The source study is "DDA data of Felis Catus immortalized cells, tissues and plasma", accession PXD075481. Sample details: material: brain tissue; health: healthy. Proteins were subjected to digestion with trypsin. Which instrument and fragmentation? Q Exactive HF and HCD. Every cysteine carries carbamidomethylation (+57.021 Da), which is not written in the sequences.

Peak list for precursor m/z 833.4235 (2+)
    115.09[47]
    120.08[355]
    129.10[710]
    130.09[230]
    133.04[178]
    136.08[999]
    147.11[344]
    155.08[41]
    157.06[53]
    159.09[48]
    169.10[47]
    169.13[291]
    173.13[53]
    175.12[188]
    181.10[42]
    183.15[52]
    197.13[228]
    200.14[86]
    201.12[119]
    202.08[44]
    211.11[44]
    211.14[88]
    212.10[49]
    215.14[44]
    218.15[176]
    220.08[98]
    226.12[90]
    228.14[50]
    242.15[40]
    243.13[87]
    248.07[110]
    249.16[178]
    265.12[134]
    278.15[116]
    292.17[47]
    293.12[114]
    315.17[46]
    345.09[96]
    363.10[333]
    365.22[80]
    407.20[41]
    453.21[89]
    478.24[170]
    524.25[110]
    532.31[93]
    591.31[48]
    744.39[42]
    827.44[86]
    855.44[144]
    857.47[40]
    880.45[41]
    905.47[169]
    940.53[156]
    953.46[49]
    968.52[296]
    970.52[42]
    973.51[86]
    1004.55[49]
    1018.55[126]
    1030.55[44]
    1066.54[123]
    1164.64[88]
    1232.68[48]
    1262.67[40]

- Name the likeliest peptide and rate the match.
  CSDATLLSNLLAEMK
ID confidence: secure, 99%

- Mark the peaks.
  y(1)-18 129.10, y(1)-17 130.09, a(1) 133.04, y(1) 147.11, a(2) 220.08, b(2) 248.07, y(2) 278.15, int LSN 315.17, b(3)-18 345.09, b(3) 363.10, y(3) 407.20, y(4) 478.24, y(5) 591.31, y(14)-18(2+) 744.39, y(8) 905.47, y(9) 1018.55, y(11) 1232.68

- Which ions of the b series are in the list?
  b2 and b3.

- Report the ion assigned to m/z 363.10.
  m/z 363.10 corresponds to b(3), i.e. the first 3 residues (CSD), charge 1+.

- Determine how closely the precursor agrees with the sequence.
  Theoretical m/z = 833.4129, thus error = +12.7 ppm.

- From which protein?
  AP-3 complex subunit delta domain-containing protein (AP3D1, A0ABI8AS10), residues 1196 to 1210.